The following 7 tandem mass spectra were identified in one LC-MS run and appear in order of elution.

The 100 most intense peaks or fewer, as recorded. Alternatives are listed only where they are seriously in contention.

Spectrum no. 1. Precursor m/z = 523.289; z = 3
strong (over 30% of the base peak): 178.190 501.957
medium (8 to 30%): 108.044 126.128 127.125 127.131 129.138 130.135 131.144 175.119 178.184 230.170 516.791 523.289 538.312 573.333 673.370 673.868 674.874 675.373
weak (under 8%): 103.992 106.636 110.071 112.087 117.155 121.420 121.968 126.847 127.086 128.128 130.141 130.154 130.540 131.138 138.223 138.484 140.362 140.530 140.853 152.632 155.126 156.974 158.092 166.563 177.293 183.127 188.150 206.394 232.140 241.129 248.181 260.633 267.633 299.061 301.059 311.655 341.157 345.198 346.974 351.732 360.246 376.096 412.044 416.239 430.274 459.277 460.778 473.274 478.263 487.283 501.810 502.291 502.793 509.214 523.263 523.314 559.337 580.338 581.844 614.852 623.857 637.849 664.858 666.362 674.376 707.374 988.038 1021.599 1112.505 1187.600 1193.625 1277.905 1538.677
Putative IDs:
- [+229.1629]-DK[+229.1629]NESLTM[+15.9949]R | 0.90
Modifications: a TMT 6/10/11-plex tag on the N-terminus, a TMT 6/10/11-plex tag on K2 and oxidation on M8 | Elemental formula: C59[13C]8H116N16[15N]2O22S | Monoisotopic mass: 1566.8441 Da | Backbone bonds with an ion: 7 of 8
Peak identities:
175.119	y1
345.198	b1
351.732	b2 2+
473.274	b4 2+
516.791	b5 2+
573.333	b6 2+
623.857	b7 2+
158.092	y1-NH3
614.852	b7-H2O 2+
501.957	parent-CH4SO 3+
523.289	parent 3+
112.087	immonium R-NH3
230.170	whole tag
126.128	tag reporter
127.125	tag reporter
127.131	tag reporter
128.128	tag reporter
129.138	tag reporter
130.135	tag reporter
130.141	tag reporter
131.138	tag reporter
131.144	tag reporter
502.291	parent-CH4SO 3+ isotope

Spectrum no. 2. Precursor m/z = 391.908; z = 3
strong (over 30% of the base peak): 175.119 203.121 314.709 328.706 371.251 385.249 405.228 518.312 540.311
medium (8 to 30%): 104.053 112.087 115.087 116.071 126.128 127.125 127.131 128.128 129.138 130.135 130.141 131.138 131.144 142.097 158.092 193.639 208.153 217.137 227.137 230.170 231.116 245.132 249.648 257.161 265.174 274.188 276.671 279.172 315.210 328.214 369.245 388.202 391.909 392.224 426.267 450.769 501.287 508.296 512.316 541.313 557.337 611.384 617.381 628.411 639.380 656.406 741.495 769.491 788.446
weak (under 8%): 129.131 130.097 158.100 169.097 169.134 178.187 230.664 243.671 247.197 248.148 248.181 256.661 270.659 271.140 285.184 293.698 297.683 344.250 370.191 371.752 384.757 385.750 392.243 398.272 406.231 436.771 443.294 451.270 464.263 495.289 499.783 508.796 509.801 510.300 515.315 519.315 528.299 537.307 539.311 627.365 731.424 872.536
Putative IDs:
- [+229.1629]-RGNVIMVR | 0.99
Modifications: a TMT 6/10/11-plex tag on the N-terminus | Elemental formula: C47[13C]4H93N16[15N]O12S | Monoisotopic mass: 1172.7015 Da | Backbone bonds with an ion: 7 of 7
Peak identities:
175.119	y1
274.188	y2
405.228	y3
518.312	y4
617.381	y5
731.424	y6
788.446	y7
193.639	b1 2+
443.294	b2
557.337	b3
279.172	b3 2+
656.406	b4
328.706	b4 2+
769.491	b5
385.249	b5 2+
450.769	b6 2+
158.092	y1-NH3
257.161	y2-NH3
388.202	y3-NH3
501.287	y4-NH3
426.267	b2-NH3
540.311	b3-NH3
270.659	b3-NH3 2+
639.380	b4-NH3
628.411	a4
741.495	a5
391.909	parent 3+
203.121	MV-CO internal
217.137	IM-CO internal
231.116	MV internal
245.132	IM internal
271.140	GNV internal
104.053	immonium M
112.087	immonium R-NH3
230.170	whole tag
126.128	tag reporter
127.125	tag reporter
127.131	tag reporter
128.128	tag reporter
129.131	tag reporter
129.138	tag reporter
130.135	tag reporter
130.141	tag reporter
131.138	tag reporter
131.144	tag reporter
385.750	b5 2+ isotope
392.243	parent 3+ isotope
406.231	y3 isotope
451.270	b6 2+ isotope
519.315	y4 isotope
541.313	b3-NH3 isotope

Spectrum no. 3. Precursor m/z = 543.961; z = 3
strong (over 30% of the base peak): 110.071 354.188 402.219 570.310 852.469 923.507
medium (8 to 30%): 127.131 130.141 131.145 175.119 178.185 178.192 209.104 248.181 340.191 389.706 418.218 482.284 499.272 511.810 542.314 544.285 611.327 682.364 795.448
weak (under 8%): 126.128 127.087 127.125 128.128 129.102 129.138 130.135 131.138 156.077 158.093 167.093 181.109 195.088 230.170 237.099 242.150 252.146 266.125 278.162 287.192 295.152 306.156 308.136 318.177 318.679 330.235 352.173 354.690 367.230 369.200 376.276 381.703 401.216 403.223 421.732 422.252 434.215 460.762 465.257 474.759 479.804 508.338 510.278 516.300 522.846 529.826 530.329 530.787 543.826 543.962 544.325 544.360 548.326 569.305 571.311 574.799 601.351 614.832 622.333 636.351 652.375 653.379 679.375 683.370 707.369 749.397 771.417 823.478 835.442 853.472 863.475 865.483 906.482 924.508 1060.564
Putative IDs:
- [+229.1629]-GDPAHAGLAELGHR | 0.99
Modifications: a TMT 6/10/11-plex tag on the N-terminus | Elemental formula: C67[13C]4H113N22[15N]O21 | Monoisotopic mass: 1628.8586 Da | Backbone bonds with an ion: 12 of 13
Peak identities:
175.119	y1
369.200	y3
482.284	y4
611.327	y5
682.364	y6
795.448	y7
852.469	y8
923.507	y9
1060.564	y10
530.787	y10 2+
614.832	y12 2+
287.192	b1
402.219	b2
499.272	b3
570.310	b4
707.369	b5
354.188	b5 2+
389.706	b6 2+
418.218	b7 2+
474.759	b8 2+
510.278	b9 2+
574.799	b10 2+
158.093	y1-NH3
295.152	y2-NH3
352.173	y3-NH3
465.257	y4-NH3
906.482	y9-NH3
622.333	b11-H2O 2+
542.314	a4
679.375	a5
543.962	parent 3+
167.093	GH-CO internal
181.109	AH-CO internal
195.088	GH internal
209.104	AH internal
242.150	AGL internal
266.125	HAG internal
306.156	PAH internal
434.215	PAHAG internal
110.071	immonium H
230.170	whole tag
126.128	tag reporter
127.125	tag reporter
127.131	tag reporter
128.128	tag reporter
129.138	tag reporter
130.135	tag reporter
130.141	tag reporter
131.138	tag reporter
131.145	tag reporter
354.690	b5 2+ isotope
403.223	b2 isotope
571.311	b4 isotope
683.370	y6 isotope
853.472	y8 isotope
924.508	y9 isotope

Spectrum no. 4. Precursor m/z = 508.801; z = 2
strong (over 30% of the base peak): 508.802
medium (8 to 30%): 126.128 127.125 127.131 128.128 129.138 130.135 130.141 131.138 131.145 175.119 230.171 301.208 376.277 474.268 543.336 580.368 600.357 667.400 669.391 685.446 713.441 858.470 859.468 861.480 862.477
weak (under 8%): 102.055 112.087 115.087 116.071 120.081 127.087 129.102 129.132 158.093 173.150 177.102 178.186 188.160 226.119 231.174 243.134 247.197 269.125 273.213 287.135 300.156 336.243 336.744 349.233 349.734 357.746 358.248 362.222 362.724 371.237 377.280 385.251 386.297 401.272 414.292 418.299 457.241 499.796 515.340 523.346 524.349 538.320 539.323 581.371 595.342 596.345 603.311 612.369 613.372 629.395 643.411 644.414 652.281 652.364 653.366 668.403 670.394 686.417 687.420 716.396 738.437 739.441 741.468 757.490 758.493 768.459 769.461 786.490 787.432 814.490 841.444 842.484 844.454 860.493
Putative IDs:
- [+229.1629]-ALEGLER | 0.98
Modifications: a TMT 6/10/11-plex tag on the N-terminus | Elemental formula: C41[13C]4H78N11[15N]O14 | Monoisotopic mass: 1015.5865 Da | Backbone bonds with an ion: 6 of 6
Peak identities:
175.119	y1
474.268	y4
603.311	y5
716.396	y6
301.208	b1
414.292	b2
543.336	b3
600.357	b4
713.441	b5
842.484	b6
158.093	y1-NH3
287.135	y2-NH3
457.241	y4-NH3
273.213	a1
386.297	a2
515.340	a3
685.446	a5
814.490	a6
499.796	parent-H2O 2+
508.802	parent 2+
300.156	LEG internal
102.055	immonium E
112.087	immonium R-NH3
230.171	whole tag
126.128	tag reporter
127.125	tag reporter
127.131	tag reporter
128.128	tag reporter
129.132	tag reporter
129.138	tag reporter
130.135	tag reporter
130.141	tag reporter
131.138	tag reporter
131.145	tag reporter
231.174	whole tag isotope

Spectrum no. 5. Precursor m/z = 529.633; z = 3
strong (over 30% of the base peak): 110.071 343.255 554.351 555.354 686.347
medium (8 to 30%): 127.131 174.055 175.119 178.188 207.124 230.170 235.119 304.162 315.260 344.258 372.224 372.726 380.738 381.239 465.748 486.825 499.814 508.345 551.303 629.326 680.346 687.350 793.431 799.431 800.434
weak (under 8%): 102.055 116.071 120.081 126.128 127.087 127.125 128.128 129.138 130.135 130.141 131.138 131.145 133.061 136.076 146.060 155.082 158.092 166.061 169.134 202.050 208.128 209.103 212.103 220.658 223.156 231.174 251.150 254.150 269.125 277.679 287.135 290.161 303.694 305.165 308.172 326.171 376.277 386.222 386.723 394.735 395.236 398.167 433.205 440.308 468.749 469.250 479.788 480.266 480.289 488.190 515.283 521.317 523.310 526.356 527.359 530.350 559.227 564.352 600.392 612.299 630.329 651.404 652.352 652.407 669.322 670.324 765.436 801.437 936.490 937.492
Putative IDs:
- [+229.1629]-IPNPHLGPVEER | 0.99
Modifications: a TMT 6/10/11-plex tag on the N-terminus | Elemental formula: C68[13C]4H116N19[15N]O20 | Monoisotopic mass: 1585.8779 Da | Backbone bonds with an ion: 10 of 11
Peak identities:
175.119	y1
304.162	y2
433.205	y3
629.326	y5
686.347	y6
799.431	y7
936.490	y8
468.749	y8 2+
343.255	b1
440.308	b2
554.351	b3
651.404	b4
394.735	b5 2+
479.788	b7 2+
158.092	y1-NH3
287.135	y2-NH3
612.299	y5-NH3
669.322	y6-NH3
386.222	b5-NH3 2+
315.260	a1
526.356	a3
127.087	GP-CO internal
155.082	GP internal
207.124	PH-CO internal
212.103	PN internal
223.156	HL-CO internal
235.119	PH internal
251.150	HL internal
254.150	GPV internal
308.172	HLG internal
326.171	PVE internal
102.055	immonium E
110.071	immonium H
230.170	whole tag
126.128	tag reporter
127.125	tag reporter
127.131	tag reporter
128.128	tag reporter
129.138	tag reporter
130.135	tag reporter
130.141	tag reporter
131.138	tag reporter
131.145	tag reporter
208.128	PH-CO internal isotope
231.174	whole tag isotope
305.165	y2 isotope
344.258	b1 isotope
386.723	b5-NH3 2+ isotope
395.236	b5 2+ isotope
469.250	y8 2+ isotope
480.289	b7 2+ isotope
527.359	a3 isotope
555.354	b3 isotope
630.329	y5 isotope
652.407	b4 isotope
670.324	y6-NH3 isotope
687.350	y6 isotope
800.434	y7 isotope
801.437	y7 2nd isotope
937.492	y8 isotope

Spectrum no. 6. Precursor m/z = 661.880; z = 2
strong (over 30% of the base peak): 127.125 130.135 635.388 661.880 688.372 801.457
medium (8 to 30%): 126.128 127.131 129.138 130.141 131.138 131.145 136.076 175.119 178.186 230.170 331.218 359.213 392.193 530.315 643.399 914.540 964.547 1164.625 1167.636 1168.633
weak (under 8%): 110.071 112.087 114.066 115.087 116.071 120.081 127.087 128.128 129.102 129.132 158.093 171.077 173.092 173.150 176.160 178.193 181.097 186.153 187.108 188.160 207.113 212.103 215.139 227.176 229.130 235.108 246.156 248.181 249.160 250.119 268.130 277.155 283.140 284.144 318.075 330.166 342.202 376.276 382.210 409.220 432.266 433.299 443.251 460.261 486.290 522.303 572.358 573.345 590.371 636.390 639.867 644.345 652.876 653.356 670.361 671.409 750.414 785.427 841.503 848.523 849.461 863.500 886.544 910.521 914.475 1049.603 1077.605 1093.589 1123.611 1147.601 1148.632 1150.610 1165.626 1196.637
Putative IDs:
- [+229.1629]-ETLDILYAR | 0.99
Modifications: a TMT 6/10/11-plex tag on the N-terminus | Elemental formula: C57[13C]4H100N13[15N]O18 | Monoisotopic mass: 1321.7445 Da | Backbone bonds with an ion: 8 of 8
Peak identities:
175.119	y1
246.156	y2
409.220	y3
522.303	y4
635.388	y5
750.414	y6
863.500	y7
964.547	y8
359.213	b1
460.261	b2
573.345	b3
688.372	b4
801.457	b5
914.540	b6
1077.605	b7
1148.632	b8
158.093	y1-NH3
229.130	y2-NH3
392.193	y3-NH3
670.361	b4-H2O
331.218	a1
432.266	a2
886.544	a6
1049.603	a7
652.876	parent-H2O 2+
661.880	parent 2+
207.113	YA-CO internal
215.139	TL internal
227.176	IL internal
235.108	YA internal
249.160	LY-CO internal
277.155	LY internal
330.166	TLD internal
342.202	LDI internal
443.251	TLDI internal
112.087	immonium R-NH3
136.076	immonium Y
230.170	whole tag
126.128	tag reporter
127.125	tag reporter
127.131	tag reporter
128.128	tag reporter
129.132	tag reporter
129.138	tag reporter
130.135	tag reporter
130.141	tag reporter
131.138	tag reporter
131.145	tag reporter
636.390	y5 isotope

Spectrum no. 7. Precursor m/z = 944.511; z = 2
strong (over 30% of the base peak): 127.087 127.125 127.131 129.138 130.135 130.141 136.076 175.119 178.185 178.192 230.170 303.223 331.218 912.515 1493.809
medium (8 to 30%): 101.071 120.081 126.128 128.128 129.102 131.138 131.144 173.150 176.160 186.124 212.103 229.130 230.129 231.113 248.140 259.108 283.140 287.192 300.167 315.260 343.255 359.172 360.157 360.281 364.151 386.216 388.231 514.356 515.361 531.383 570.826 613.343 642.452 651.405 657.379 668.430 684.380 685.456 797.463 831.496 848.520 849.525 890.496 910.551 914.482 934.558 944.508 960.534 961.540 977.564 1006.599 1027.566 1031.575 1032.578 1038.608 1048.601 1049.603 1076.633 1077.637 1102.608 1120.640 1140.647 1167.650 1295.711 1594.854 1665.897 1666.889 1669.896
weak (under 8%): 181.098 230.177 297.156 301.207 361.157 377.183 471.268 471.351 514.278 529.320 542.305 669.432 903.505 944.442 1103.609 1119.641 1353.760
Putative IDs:
- [+229.1629]-TPTQEQLLAAAM[+15.9949]AAAR | 0.99
Modifications: a TMT 6/10/11-plex tag on the N-terminus and oxidation on M12 | Elemental formula: C77[13C]4H139N22[15N]O26S | Monoisotopic mass: 1887.0087 Da | Backbone bonds with an ion: 10 of 15
Peak identities:
175.119	y1
388.231	y4
1102.608	y11
331.218	b1
529.320	b3
657.379	b4
914.482	b6
1027.566	b7
1140.647	b8
1353.760	b11
229.130	y2-NH3
300.167	y3-NH3
471.268	y5-CH4SO
542.305	y6-CH4SO
613.343	y7-CH4SO
684.380	y8-CH4SO
797.463	y9-CH4SO
910.551	y10-CH4SO
1038.608	y11-CH4SO
1167.650	y12-CH4SO
1295.711	y13-CH4SO
1493.809	y15-CH4SO
303.223	a1
912.515	parent-CH4SO 2+
944.508	parent 2+
101.071	immonium Q
230.170	whole tag
126.128	tag reporter
127.125	tag reporter
127.131	tag reporter
128.128	tag reporter
129.138	tag reporter
130.135	tag reporter
130.141	tag reporter
131.138	tag reporter
131.144	tag reporter
1103.609	y11 isotope

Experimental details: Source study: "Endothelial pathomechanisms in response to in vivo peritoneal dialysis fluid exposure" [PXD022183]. The sample material stems from Homo sapiens. Micro-dissected arteriolar rings lysed in urea/thiourea/CHAPS buffer, FASP tryptic digestion, TMT 10-plex labelling, pooled, high-pH reverse-phase offline fractionation, low-pH nano-LC-MS/MS with data-dependent top-15 HCD on Orbitrap. Proteins were proteolysed with trypsin. Acquired on Q Exactive with HCD.